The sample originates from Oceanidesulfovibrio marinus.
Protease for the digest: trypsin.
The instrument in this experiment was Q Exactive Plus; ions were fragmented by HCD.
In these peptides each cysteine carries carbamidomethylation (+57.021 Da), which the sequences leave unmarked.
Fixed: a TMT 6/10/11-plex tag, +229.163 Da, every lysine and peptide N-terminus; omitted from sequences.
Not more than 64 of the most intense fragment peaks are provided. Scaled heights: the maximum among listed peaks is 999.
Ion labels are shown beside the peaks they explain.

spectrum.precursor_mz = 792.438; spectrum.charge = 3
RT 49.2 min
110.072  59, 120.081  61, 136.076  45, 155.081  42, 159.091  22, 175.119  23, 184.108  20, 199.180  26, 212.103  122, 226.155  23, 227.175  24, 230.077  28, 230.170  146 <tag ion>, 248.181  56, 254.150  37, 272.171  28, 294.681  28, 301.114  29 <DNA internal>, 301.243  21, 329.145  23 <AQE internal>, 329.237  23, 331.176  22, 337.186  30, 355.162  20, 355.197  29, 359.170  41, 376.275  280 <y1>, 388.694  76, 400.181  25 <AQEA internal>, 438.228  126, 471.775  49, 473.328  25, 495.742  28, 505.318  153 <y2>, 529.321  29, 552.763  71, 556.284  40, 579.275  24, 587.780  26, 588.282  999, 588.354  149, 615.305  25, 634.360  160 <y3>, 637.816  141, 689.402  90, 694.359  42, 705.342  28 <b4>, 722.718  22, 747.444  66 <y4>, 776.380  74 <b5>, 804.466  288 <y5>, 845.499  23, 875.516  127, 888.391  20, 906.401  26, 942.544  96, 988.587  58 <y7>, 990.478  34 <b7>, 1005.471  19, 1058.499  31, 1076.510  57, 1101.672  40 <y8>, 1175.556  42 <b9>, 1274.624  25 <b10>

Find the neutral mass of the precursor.
Subtract 1.00728 from the m/z and multiply the result by 3: 2374.292 Da.

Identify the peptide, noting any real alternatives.
M(+15.99)AQEAVDNAVLIAGLEEK [99%]

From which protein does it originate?
FAD-dependent oxidoreductase (DQK91_16770, A0A6P1ZDK9), residues 376 to 393 (shared; other genes: 1).

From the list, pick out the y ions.
y1, y2, y3, y4, y5, y7 and y8.

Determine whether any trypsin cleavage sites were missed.
There are none.

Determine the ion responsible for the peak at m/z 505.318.
It is y2 at m/z 505.318: the last 2 residues (EK), charge 1+.